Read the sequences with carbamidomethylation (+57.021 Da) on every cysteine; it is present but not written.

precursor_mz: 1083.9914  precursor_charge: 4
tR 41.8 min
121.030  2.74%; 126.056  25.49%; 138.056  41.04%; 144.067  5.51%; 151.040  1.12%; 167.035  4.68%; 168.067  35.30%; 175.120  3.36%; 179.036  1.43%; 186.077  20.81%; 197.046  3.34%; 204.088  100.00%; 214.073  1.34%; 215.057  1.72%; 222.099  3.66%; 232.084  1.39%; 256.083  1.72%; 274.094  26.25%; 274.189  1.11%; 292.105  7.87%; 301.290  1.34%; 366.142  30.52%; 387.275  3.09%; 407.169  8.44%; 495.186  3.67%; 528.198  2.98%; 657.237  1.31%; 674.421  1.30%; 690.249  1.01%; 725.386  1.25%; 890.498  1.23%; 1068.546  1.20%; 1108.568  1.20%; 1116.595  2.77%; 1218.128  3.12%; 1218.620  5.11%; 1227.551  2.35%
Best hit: LDAPTNLQFVNETDSTVLVR plus an N-glycan near 2101 Da; its composition is open, probability 90%
Neutral mass: 4331.936 Da
What each peak is:
121.030  2.74% <unknown>; 126.056  25.49% <unknown>; 138.056  41.04% <HexNAc fragment>; 144.067  5.51% <HexNAc fragment>; 151.040  1.12% <unknown>; 167.035  4.68% <unknown>; 168.067  35.30% <HexNAc-2H2O>; 175.120  3.36% <y1>; 179.036  1.43% <unknown>; 186.077  20.81% <HexNAc-H2O>; 197.046  3.34% <unknown>; 204.088  100.00% <HexNAc>; 214.073  1.34% <unknown>; 215.057  1.72% <unknown>; 222.099  3.66% <unknown>; 232.084  1.39% <unknown>; 256.083  1.72% <unknown>; 274.094  26.25% <NeuAc-H2O>; 274.189  1.11% <y2>; 292.105  7.87% <NeuAc>; 301.290  1.34% <unknown>; 366.142  30.52% <HexHexNAc>; 387.275  3.09% <y3>; 407.169  8.44% <unknown>; 495.186  3.67% <unknown>; 528.198  2.98% <Hex2HexNAc>; 657.237  1.31% <HexHexNAcNeuAc>; 674.421  1.30% <y6>; 690.249  1.01% <unknown>; 725.386  1.25% <b7>; 890.498  1.23% <y8>; 1068.546  1.20% <unknown>; 1108.568  1.20% <unknown>; 1116.595  2.77% <Y0++>; 1218.128  3.12% <Y1++>; 1218.620  5.11% <Y1++ 13C>; 1227.551  2.35% <unknown>

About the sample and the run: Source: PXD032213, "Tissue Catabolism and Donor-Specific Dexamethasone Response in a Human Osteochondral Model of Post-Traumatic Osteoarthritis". The origin of the sample is Homo sapiens. Sample details: material: explant culture medium; clinical group: normal (Collins grade 0-1); treatment: mechanical injury + TNF-alpha/IL-6/sIL-6R; dose: 60% strain impact; 25 ng/mL TNF-alpha + 50 ng/mL IL-6 + 250 ng/mL sIL-6R; time: pooled medium days 3-21; medium: low-glucose phenol red-free DMEM. Proteolytic enzyme: trypsin. Peptides were fragmented with HCD and the spectra were recorded on Q Exactive HF-X.